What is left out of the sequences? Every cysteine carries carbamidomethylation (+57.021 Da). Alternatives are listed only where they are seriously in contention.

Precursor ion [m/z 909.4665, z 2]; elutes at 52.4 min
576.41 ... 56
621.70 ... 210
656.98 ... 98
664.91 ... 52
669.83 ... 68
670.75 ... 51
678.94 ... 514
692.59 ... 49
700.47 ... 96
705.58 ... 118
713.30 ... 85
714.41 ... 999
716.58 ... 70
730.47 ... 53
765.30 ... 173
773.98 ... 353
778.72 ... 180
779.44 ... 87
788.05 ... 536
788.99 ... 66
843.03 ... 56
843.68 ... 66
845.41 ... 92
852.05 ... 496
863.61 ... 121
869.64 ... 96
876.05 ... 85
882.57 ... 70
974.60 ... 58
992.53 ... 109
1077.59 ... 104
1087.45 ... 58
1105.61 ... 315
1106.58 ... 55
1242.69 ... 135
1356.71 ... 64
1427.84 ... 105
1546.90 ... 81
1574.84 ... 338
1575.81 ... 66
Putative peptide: DRGSSAGFLTLHNAFPK
Match probability: 99%
Modifications: none; Calculated monoisotopic mass: 1816.9220 Da; Bond coverage: 8 of 16; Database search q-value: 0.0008; Order not fixed by the main ion series: G3-T10, P16-K17
Annotation: y5 (576.41); b13²⁺ (678.94); b14-H2O²⁺ (705.58); y6 (713.30); b14²⁺ (714.41); y15²⁺ (773.98); b15²⁺ (788.05); y16-H2O²⁺ (843.03); y16²⁺ (852.05); b10-H2O (974.60); b10 (992.53); a11 (1077.59); b11 (1105.61); b11+i (1106.58); b12 (1242.69); b13 (1356.71); b14 (1427.84); y15 (1546.90); b15 (1574.84); b15+i (1575.81)

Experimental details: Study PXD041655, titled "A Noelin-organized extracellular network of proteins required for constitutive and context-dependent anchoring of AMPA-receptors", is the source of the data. Organisms in this study: Mus musculus and Rattus norvegicus. Conditions of this sample: method: Orbitrap Elite, nanoLC-MS/MS, CID top-10, positive; genotype: wild type; treatment: affinity purification with anti-GluA1-4 antibody mix. Cleaved with trypsin. Peptide fragmentation: CID. Fragment tolerance: 0.5 m/z.